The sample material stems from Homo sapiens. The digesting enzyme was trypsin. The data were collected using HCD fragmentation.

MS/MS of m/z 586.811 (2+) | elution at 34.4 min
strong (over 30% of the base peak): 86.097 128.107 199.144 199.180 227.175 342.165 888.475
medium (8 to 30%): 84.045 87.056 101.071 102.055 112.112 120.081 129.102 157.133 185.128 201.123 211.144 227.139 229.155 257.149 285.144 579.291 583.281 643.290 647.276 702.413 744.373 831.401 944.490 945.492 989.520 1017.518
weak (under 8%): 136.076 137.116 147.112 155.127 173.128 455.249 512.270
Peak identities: 147.112 y1 +K, 702.413 y7, 888.475 y9 +GE, 1017.518 y10 +E, 285.144 b2 +[Acetyl]-IE, 342.165 b3 +G, 129.102 y1-H2O, 201.123 y2-NH3, 128.107 a1, 257.149 a2, 84.045 E-H2O immonium, 86.097 L/I immonium, 101.071 Q immonium, 102.055 E immonium
Best candidate: [Acetyl]-IEGEGSVLQAK
Match probability: 0.99
Elemental formula: C50H85N13O19 | Matched intensity: 49% | Bond coverage: 5 of 10